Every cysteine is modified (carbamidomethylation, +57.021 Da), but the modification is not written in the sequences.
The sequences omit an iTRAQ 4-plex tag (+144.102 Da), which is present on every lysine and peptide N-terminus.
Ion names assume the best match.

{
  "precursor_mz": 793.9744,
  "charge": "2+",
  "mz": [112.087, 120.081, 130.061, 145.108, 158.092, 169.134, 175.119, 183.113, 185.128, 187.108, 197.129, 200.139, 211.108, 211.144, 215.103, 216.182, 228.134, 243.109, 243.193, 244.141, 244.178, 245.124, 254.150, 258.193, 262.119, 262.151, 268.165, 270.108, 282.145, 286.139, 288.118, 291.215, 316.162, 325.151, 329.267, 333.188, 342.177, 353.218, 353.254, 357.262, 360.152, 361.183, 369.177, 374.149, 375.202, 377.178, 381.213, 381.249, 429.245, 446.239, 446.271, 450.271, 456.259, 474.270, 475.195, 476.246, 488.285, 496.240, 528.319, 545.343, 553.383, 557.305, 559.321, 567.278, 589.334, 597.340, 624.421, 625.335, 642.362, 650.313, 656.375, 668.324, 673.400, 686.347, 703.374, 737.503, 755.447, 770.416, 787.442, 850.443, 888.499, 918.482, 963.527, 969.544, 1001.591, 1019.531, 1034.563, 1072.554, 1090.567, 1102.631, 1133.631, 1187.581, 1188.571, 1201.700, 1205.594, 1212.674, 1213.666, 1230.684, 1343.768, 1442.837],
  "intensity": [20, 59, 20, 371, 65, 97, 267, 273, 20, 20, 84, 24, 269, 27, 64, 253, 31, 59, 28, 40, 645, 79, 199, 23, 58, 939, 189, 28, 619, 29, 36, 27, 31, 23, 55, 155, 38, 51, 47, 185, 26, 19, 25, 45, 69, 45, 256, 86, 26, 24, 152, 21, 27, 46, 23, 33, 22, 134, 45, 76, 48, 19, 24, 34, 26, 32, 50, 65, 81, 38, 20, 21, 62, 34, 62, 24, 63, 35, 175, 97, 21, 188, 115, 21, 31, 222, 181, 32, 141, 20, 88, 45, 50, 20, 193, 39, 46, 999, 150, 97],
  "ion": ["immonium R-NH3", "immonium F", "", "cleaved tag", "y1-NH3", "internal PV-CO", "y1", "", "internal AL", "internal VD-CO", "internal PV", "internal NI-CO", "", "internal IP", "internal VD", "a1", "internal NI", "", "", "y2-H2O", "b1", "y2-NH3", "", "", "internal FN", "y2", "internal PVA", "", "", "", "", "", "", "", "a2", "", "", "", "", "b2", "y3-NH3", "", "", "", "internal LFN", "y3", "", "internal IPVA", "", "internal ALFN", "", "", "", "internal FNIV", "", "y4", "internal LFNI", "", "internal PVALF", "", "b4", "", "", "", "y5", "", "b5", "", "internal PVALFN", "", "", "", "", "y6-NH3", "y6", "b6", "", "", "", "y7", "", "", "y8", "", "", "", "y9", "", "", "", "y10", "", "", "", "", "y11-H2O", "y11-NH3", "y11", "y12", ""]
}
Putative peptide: VIPVALFNIVDSR - 99%
Theoretical neutral mass: 1585.9314 Da; Precursor error: +1.8 ppm; Explained intensity: 58%; Cleavages seen: 12 of 12; Organism: Mus musculus; Precursor neutral mass: 1585.934 Da

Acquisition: Organism(s): Mus musculus. Experimental condition: material: sperm; itraq mix: Cmtm4 knockout and wild type. The sample was digested using trypsin. The measurements were made on Q Exactive.